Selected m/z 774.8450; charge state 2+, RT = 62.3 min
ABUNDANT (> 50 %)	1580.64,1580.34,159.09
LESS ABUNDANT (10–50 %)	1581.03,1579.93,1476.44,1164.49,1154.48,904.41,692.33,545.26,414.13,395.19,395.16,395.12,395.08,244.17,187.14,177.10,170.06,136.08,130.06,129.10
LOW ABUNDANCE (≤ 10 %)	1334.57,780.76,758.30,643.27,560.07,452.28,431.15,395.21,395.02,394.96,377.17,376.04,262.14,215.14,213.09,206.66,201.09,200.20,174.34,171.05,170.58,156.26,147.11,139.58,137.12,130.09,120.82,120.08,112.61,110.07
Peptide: TLWEDPDFPAN(deam)DK (98%)
Mods: deamidation on N11
Molecular formula: C70H97N15O25
Calculated mass: 1547.6780 Da
Mass error: -1.7 ppm
Bonds covered: 7 of 12
Order not shown by the fragments: T1-L2, W3-D5, P6-D7, P9-A10
Peaks accounted for: y1 at 147.11, y2 at 262.14, y3 at 377.17, y5 at 545.26, y6 at 692.33, y8 at 904.41, y11 at 1334.57, b2 at 215.14, y1-H2O at 129.10, y1-NH3 at 130.09, a2 at 187.14, int(WED) at 431.15, int(PDFPAN(deam)) at 643.27, Imm-F at 120.08, Imm-W at 159.09

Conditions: Organism: Schistosoma mansoni. Conditions of this sample: material: esophageal fragment of adult worm; time: adult, 45 days after mouse infection. Proteins were cut into peptides with trypsin. Run on Q Exactive HF.